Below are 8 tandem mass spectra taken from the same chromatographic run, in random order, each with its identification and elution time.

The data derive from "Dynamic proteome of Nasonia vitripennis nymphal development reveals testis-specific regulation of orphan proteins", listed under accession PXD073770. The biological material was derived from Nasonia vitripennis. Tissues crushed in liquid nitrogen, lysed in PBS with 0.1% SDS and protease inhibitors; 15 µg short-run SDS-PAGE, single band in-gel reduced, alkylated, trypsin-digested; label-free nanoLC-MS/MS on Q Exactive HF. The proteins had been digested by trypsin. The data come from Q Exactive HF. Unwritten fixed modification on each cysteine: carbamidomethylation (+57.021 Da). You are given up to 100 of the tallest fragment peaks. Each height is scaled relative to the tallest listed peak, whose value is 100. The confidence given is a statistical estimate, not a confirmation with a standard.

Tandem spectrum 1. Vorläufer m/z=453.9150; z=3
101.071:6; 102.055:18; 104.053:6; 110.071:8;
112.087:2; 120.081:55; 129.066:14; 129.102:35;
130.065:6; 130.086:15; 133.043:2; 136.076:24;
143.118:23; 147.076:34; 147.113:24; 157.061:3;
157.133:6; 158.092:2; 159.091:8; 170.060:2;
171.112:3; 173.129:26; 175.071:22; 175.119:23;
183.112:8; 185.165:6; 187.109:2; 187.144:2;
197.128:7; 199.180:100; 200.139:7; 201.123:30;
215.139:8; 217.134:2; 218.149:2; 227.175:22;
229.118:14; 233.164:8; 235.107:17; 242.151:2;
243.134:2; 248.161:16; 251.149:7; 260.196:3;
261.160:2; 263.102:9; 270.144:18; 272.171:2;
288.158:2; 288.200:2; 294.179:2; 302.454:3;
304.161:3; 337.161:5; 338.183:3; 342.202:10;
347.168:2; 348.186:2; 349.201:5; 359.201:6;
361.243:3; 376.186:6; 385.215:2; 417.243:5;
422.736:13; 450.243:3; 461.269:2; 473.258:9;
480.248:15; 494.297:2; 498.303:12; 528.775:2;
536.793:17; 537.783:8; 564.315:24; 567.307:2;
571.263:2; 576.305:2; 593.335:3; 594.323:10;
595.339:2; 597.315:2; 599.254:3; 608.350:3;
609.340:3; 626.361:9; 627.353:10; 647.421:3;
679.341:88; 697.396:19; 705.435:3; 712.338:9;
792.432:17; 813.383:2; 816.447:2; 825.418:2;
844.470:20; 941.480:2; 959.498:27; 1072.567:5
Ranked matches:
#1 SSLLDFAQHITK (0.99)
Fragment matches:
147.113,y1
248.161,y2
361.243,y3
498.303,y4
626.361,y5
697.396,y6
349.201,y6++
844.470,y7
422.736,y7++
959.498,y8
480.248,y8++
1072.567,y9
536.793,y9++
593.335,y10++
175.071,b2
288.158,b3
129.102,y1-H2O
130.086,y1-NH3
608.350,y5-H2O
609.340,y5-NH3
941.480,y8-H2O
157.061,b2-H2O
270.144,b3-H2O
147.076,a2
337.161,int. AQH
342.202,int. LLD
376.186,int. LDF
450.243,int. AQHI
101.071,imm Q
110.071,imm H
120.081,imm F
Recorded at 69.5 min

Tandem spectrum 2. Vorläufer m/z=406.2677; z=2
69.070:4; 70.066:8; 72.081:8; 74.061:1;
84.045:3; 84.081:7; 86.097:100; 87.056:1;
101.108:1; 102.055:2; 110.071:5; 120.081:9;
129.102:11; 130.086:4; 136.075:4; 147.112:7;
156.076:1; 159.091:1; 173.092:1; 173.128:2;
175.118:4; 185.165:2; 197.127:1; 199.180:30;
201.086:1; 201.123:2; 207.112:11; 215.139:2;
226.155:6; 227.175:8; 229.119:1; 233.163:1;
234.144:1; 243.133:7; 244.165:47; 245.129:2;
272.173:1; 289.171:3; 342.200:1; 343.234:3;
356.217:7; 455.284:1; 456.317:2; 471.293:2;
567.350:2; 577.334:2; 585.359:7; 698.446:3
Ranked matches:
#1 ILELVPK (0.99)
Fragment matches:
147.112,y1
244.165,y2
343.234,y3
456.317,y4
585.359,y5
698.446,y6
227.175,b2
356.217,b3
129.102,y1-H2O
130.086,y1-NH3
226.155,y2-H2O
567.350,y5-H2O
199.180,a2
197.127,int. VP
215.139,int. LE-CO
243.133,int. LE
342.200,int. ELV
455.284,int. LELV
70.066,imm P
72.081,imm V
84.045,imm E-H2O
84.081,imm K-NH3
86.097,imm L/I
101.108,imm K
102.055,imm E
Recorded at 53.6 min

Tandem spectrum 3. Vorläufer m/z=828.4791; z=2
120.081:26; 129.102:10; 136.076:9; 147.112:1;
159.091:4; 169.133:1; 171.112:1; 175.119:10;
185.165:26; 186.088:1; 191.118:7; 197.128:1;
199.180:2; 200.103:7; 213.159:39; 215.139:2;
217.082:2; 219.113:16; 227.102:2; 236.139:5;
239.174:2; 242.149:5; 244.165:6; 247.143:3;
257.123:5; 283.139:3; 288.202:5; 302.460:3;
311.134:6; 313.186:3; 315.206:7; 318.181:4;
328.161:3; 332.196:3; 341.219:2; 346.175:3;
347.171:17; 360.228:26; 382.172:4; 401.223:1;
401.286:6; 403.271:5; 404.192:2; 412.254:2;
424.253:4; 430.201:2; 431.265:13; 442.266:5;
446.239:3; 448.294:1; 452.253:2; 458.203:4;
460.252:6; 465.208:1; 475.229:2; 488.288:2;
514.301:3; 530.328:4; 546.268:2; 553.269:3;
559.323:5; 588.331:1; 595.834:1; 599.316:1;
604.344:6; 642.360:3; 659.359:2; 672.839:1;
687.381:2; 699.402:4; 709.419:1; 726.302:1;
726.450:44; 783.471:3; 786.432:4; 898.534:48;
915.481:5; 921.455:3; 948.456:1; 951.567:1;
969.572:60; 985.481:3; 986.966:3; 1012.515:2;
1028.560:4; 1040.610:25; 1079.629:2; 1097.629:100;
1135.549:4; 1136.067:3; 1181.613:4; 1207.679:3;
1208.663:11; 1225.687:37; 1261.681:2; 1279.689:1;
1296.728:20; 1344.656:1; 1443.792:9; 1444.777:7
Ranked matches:
#1 LVFAQGAAATPVELLR (0.99)
Fragment matches:
175.119,y1
288.202,y2
401.286,y3
530.328,y4
726.450,y6
898.534,y8
969.572,y9
1040.610,y10
1097.629,y11
1225.687,y12
1296.728,y13
1443.792,y14
213.159,b2
360.228,b3
431.265,b4
559.323,b5
687.381,b7
709.419,y6-NH3
951.567,y9-H2O
1079.629,y11-H2O
1207.679,y12-H2O
1208.663,y12-NH3
604.344,y12-H2O++
1279.689,y13-NH3
599.316,b6-NH3
185.165,a2
403.271,a4
169.133,int. PV-CO
186.088,int. QG
191.118,int. FA-CO
197.128,int. PV
200.103,int. AQ
219.113,int. FA
247.143,int. VF
257.123,int. AQG
318.181,int. VFA
328.161,int. AQGA
347.171,int. FAQ
404.192,int. FAQG
446.239,int. VFAQ
120.081,imm F
Likely interfering peptide: TDVDDKPITPVYILESGSIPTPK [z=3] - y1 147.112, b2 217.082, y2 244.165, y4 442.266, y7 699.402, y8 786.432, y9 915.481, b9 985.481, y10 1028.560
Recorded at 80.5 min

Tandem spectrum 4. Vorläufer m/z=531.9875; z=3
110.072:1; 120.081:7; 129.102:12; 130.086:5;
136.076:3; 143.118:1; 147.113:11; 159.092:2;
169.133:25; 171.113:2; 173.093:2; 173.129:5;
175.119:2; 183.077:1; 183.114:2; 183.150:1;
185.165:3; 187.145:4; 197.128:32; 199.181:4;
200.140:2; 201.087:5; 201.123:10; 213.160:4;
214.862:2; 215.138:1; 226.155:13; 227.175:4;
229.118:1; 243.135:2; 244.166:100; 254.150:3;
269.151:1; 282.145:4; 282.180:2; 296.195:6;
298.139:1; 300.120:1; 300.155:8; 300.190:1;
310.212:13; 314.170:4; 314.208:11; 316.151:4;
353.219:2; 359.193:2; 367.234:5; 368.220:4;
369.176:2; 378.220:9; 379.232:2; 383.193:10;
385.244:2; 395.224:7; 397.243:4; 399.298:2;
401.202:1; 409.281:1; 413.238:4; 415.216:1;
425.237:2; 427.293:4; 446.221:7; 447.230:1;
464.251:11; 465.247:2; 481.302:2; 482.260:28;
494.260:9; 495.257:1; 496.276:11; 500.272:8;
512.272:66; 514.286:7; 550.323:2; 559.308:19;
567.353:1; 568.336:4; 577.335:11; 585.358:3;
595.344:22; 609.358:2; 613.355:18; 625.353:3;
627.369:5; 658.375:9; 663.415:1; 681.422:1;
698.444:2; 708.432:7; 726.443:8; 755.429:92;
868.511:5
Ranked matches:
#1 EAVLSLLIPVLSDPK (0.99)
Fragment matches:
147.113,y1
244.166,y2
359.193,y3
446.221,y4
559.308,y5
658.375,y6
755.429,y7
378.220,y7++
868.511,y8
201.087,b2
300.155,b3
413.238,b4
500.272,b5
613.355,b6
726.443,b7
129.102,y1-H2O
130.086,y1-NH3
226.155,y2-H2O
183.077,b2-H2O
282.145,b3-H2O
482.260,b5-H2O
595.344,b6-H2O
708.432,b7-H2O
173.093,a2
385.244,a4
585.358,a6
698.444,a7
143.118,int. AV-CO
169.133,int. PV-CO
171.113,int. AV
173.129,int. LS-CO
183.114,int. LS-H2O
185.165,int. VL-CO
197.128,int. PV
199.181,int. LL-CO
201.123,int. LS
213.160,int. VL
227.175,int. LL
282.180,int. VLS-H2O
296.195,int. LSL-H2O
298.139,int. LSD-H2O
300.120,int. SDP
300.190,int. VLS
310.212,int. IPV
314.208,int. LSL
316.151,int. LSD
397.243,int. PVLS
415.216,int. VLSD
427.293,int. LSLL
512.272,int. PVLSD
Recorded at 89.2 min

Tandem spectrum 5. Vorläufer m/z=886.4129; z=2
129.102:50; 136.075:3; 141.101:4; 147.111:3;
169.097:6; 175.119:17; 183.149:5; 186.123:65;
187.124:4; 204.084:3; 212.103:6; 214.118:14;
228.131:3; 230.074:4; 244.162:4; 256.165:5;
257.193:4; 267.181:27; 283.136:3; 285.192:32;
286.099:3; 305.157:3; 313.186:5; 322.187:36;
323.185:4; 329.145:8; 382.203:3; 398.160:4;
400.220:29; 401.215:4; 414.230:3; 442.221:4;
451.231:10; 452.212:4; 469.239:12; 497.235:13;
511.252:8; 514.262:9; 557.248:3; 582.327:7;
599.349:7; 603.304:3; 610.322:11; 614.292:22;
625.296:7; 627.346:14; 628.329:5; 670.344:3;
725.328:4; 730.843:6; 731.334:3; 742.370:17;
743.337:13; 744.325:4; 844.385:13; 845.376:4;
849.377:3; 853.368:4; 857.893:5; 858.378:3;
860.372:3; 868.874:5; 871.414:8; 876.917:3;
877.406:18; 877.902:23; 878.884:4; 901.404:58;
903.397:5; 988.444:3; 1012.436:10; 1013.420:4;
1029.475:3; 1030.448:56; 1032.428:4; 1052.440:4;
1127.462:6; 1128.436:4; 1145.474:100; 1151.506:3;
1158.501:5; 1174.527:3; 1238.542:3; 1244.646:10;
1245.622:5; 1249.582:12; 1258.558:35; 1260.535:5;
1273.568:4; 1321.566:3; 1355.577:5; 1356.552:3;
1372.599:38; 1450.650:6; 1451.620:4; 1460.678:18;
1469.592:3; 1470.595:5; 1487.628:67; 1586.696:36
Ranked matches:
#1 GKVDNLDEGTEYEFR (0.99)
Fragment matches:
175.119,y1
322.187,y2
451.231,y3
614.292,y4
743.337,y5
844.385,y6
901.404,y7
1030.448,y8
1145.474,y9
1258.558,y10
1372.599,y11
1487.628,y12
1586.696,y13
857.893,y14++
186.123,b2
285.192,b3
400.220,b4
514.262,b5
627.346,b6
742.370,b7
871.414,b8
1029.475,b10
305.157,y2-NH3
725.328,y5-H2O
1012.436,y8-H2O
1013.420,y8-NH3
1127.462,y9-H2O
1355.577,y11-NH3
1470.595,y12-NH3
169.097,b2-NH3
267.181,b3-H2O
497.235,b5-NH3
610.322,b6-NH3
599.349,a6
877.406,precursor-H2O++
877.902,precursor-NH3++
329.145,int. VDN
136.075,imm Y
187.124,b2 13C
Recorded at 44.0 min

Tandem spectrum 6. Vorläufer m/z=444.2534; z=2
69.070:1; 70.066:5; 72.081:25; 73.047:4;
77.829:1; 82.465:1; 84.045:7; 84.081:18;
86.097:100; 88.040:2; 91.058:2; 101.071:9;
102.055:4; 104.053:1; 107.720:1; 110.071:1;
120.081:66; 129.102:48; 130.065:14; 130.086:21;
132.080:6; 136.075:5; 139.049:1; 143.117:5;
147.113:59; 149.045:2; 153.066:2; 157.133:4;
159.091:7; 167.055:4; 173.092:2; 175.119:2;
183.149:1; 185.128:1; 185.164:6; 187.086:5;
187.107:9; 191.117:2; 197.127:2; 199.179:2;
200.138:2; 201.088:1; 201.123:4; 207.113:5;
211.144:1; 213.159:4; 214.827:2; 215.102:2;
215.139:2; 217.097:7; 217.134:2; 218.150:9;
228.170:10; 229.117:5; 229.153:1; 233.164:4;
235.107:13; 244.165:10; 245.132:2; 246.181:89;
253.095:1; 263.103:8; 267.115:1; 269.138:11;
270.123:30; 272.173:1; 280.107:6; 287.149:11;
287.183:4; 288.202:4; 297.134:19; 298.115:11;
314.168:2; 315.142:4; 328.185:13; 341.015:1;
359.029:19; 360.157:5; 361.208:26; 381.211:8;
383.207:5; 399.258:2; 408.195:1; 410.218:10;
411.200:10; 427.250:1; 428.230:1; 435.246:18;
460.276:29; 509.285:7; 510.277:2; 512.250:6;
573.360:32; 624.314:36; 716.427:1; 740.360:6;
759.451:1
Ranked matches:
#1 QWLVDVK (0.99)
Fragment matches:
147.113,y1
246.181,y2
361.208,y3
460.276,y4
573.360,y5
287.183,y5++
315.142,b2
428.230,b3
129.102,y1-H2O
130.086,y1-NH3
228.170,y2-H2O
229.153,y2-NH3
297.134,b2-H2O
298.115,b2-NH3
410.218,b3-H2O
411.200,b3-NH3
509.285,b4-H2O
624.314,b5-H2O
101.071,a1
287.149,a2
435.246,precursor-H2O++
185.164,int. LV-CO
187.107,int. VD-CO
213.159,int. LV
215.102,int. VD
314.168,int. VDV
328.185,int. LVD
72.081,imm V
84.045,imm Q-NH3
84.081,imm K-NH3
86.097,imm L/I
88.040,imm D
159.091,imm W
Recorded at 56.5 min

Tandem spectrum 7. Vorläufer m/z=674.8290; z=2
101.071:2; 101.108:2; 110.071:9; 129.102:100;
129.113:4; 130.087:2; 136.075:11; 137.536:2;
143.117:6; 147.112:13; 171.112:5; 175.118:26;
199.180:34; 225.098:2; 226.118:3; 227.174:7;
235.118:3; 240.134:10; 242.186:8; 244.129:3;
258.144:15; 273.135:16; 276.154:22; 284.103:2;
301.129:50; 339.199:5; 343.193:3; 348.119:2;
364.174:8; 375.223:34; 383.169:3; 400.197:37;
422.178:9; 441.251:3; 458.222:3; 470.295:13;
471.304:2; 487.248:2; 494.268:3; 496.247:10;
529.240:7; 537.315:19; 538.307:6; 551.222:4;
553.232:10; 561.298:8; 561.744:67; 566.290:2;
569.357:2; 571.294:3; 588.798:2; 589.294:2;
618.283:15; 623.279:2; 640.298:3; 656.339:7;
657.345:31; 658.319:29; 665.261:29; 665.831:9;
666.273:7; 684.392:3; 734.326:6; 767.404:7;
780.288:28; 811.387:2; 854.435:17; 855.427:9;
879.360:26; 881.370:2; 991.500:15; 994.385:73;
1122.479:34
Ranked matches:
#1 LLKDVDNESCR (0.99)
Fragment matches:
175.118,y1
422.178,y3
551.222,y4
665.261,y5
780.288,y6
879.360,y7
994.385,y8
1122.479,y9
561.744,y9++
618.283,y10++
227.174,b2
470.295,b4
569.357,b5
684.392,b6
553.232,y9-NH3++
199.180,a2
665.831,precursor-H2O++
343.193,int. KDV
458.222,int. KDVD
101.108,imm K
129.113,imm R
Recorded at 20.5 min

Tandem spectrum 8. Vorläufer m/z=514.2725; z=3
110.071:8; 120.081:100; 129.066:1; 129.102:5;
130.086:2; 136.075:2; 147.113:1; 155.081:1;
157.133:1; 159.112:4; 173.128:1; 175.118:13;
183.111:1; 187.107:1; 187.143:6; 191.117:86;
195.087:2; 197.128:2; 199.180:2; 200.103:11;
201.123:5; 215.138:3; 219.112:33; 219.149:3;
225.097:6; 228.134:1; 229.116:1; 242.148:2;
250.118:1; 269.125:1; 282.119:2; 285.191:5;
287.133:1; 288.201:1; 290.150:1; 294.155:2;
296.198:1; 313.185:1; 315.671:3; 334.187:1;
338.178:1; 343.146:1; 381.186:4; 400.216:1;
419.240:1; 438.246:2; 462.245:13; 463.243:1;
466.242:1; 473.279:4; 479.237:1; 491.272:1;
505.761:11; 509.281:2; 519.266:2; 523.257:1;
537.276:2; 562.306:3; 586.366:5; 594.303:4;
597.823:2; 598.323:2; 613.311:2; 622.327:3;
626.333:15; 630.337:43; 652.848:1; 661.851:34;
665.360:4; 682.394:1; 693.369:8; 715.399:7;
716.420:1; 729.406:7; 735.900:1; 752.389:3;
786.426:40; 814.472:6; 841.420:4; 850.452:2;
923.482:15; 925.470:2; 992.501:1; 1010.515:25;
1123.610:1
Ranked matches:
#1 AFAGAISHGVPNMIR (0.99)
Fragment matches:
175.118,y1
288.201,y2
419.240,y3
630.337,y5
315.671,y5++
729.406,y6
786.426,y7
923.482,y8
462.245,y8++
1010.515,y9
505.761,y9++
1123.610,y10
562.306,y10++
597.823,y11++
626.333,y12++
661.851,y13++
219.112,b2
290.150,b3
613.311,y5-NH3
992.501,y9-H2O
652.848,y13-H2O++
191.117,a2
129.066,int. AG
173.128,int. IS-CO
183.111,int. IS-H2O
195.087,int. HG
197.128,int. VP
200.103,int. AGA
201.123,int. IS
225.097,int. SH
242.148,int. GAI
282.119,int. SHG
294.155,int. HGV
313.185,int. AGAI
381.186,int. SHGV
110.071,imm H
120.081,imm F
598.323,y11++ 13C
Recorded at 53.0 min